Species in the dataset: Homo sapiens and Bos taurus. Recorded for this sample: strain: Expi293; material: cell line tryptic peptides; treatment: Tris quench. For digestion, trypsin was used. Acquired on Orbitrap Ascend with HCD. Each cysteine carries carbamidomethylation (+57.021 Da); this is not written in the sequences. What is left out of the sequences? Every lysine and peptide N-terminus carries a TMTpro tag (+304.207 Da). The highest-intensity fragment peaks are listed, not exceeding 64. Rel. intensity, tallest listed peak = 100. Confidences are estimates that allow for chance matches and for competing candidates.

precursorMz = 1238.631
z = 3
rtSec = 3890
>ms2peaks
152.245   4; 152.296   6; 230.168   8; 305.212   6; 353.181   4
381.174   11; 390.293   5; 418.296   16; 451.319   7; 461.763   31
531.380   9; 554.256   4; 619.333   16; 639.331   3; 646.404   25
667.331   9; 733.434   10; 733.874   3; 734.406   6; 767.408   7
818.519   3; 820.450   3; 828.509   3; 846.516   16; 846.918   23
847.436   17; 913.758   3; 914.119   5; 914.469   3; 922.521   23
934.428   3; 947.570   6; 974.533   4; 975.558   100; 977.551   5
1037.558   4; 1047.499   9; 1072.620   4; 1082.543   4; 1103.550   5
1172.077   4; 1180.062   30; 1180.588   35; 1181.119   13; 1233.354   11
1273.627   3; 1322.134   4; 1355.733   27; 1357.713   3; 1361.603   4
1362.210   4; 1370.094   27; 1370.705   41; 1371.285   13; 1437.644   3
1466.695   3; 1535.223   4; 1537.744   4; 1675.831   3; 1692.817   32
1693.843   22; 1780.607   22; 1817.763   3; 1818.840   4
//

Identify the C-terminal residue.
Lysine (K)

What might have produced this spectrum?
LLDSLEPPGEPGPSTNIPENDTVDGREEK, probability 0.99

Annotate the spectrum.
ion	m/z
y1	451.32
y5	922.52
y5++	461.76
y6	1037.56
y8++	619.33
y10++	733.87
y12	1692.82
y12++	846.92
y19++	1180.06
b1	418.30
b2	531.38
b3	646.40
b4	733.43
b5	846.52
b6	975.56
b7	1072.62
b10	1355.73
y12-NH3	1675.83
b5-H2O	828.51
a5	818.52
a6	947.57
internal EPPG	381.17
internal PGPSTN	554.26
whole tag	305.21

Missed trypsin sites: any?
1, located after R26.